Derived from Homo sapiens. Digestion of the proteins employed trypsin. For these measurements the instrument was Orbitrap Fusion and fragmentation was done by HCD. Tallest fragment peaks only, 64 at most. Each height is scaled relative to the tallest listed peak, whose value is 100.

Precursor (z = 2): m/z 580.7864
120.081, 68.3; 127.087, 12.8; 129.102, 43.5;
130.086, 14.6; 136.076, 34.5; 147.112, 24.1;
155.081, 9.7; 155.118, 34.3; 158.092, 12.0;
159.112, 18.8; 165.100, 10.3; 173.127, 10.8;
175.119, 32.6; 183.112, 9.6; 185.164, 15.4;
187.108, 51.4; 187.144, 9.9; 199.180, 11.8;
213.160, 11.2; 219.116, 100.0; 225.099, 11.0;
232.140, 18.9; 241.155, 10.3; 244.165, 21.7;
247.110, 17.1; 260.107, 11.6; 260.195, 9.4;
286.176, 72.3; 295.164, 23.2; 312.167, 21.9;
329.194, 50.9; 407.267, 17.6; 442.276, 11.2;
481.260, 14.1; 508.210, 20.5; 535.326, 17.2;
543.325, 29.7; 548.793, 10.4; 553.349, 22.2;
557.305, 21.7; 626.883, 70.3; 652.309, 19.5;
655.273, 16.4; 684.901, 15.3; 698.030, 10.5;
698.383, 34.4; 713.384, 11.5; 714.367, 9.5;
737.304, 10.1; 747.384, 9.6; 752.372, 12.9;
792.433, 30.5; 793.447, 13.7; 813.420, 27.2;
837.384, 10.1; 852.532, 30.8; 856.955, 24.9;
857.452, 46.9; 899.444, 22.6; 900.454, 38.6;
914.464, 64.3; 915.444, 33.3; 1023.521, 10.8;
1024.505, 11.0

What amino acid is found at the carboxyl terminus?
The residue is lysine (K).

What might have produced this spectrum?
M(ox)VTDYGAFIK [near certain]

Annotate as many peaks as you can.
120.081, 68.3 Imm-F; 127.087, 12.8 ?; 129.102, 43.5 y_1-H2O;
130.086, 14.6 y_1-NH3; 136.076, 34.5 Imm-Y; 147.112, 24.1 y_1;
155.081, 9.7 ?; 155.118, 34.3 ?; 158.092, 12.0 ?;
159.112, 18.8 ?; 165.100, 10.3 ?; 173.127, 10.8 ?;
175.119, 32.6 ?; 183.112, 9.6 b_2-CH4SO; 185.164, 15.4 ?;
187.108, 51.4 ?; 187.144, 9.9 ?; 199.180, 11.8 ?;
213.160, 11.2 ?; 219.116, 100.0 a_2; 225.099, 11.0 ?;
232.140, 18.9 ?; 241.155, 10.3 ?; 244.165, 21.7 ?;
247.110, 17.1 b_2; 260.107, 11.6 ?; 260.195, 9.4 y_2;
286.176, 72.3 ?; 295.164, 23.2 ?; 312.167, 21.9 ?;
329.194, 50.9 ?; 407.267, 17.6 y_3; 442.276, 11.2 ?;
481.260, 14.1 ?; 508.210, 20.5 ?; 535.326, 17.2 y_5;
543.325, 29.7 ?; 548.793, 10.4 ?; 553.349, 22.2 ?;
557.305, 21.7 ?; 626.883, 70.3 ?; 652.309, 19.5 ?;
655.273, 16.4 ?; 684.901, 15.3 ?; 698.030, 10.5 ?;
698.383, 34.4 y_6; 713.384, 11.5 ?; 714.367, 9.5 ?;
737.304, 10.1 ?; 747.384, 9.6 ?; 752.372, 12.9 ?;
792.433, 30.5 ?; 793.447, 13.7 ?; 813.420, 27.2 y_7;
837.384, 10.1 ?; 852.532, 30.8 ?; 856.955, 24.9 ?;
857.452, 46.9 ?; 899.444, 22.6 ?; 900.454, 38.6 ?;
914.464, 64.3 y_8; 915.444, 33.3 ?; 1023.521, 10.8 ?;
1024.505, 11.0 ?

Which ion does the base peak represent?
m/z: 219.116 | Ion: a_2 | Description: the first 2 residues (MV), charge 1+, minus CO

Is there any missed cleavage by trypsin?
None were missed.

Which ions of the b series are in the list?
b2.

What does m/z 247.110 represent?
m/z 247.110 corresponds to b_2, i.e. the first 2 residues (MV), charge 1+.